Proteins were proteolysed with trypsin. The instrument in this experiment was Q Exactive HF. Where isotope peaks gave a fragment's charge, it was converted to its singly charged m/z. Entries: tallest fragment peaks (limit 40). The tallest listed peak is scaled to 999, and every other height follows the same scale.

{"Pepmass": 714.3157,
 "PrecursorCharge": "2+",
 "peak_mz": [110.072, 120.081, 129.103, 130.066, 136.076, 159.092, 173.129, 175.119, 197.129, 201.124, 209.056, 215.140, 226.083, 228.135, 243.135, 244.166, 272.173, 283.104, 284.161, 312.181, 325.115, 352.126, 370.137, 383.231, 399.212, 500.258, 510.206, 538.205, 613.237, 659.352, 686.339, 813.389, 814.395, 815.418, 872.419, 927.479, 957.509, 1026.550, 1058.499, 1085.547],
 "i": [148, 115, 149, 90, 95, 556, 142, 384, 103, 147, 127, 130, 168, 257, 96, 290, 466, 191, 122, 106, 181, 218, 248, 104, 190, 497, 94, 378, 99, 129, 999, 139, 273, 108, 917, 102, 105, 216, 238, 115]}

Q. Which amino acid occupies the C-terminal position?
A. Arginine, written R.

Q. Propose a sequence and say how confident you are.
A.
- [-17.0265]-QNGSWWWTSHR [high]

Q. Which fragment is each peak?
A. 110.07 [H immonium], 159.09 [W immonium], 175.12 [y1], 209.06 [b2-NH3], 226.08 [b2], 283.10 [b3], 312.18 [y2], 352.13 [b4-H2O], 370.14 [b4], 399.21 [y3], 500.26 [y4], 538.21 [b5-H2O], 686.34 [y5], 872.42 [y6], 1058.50 [y7]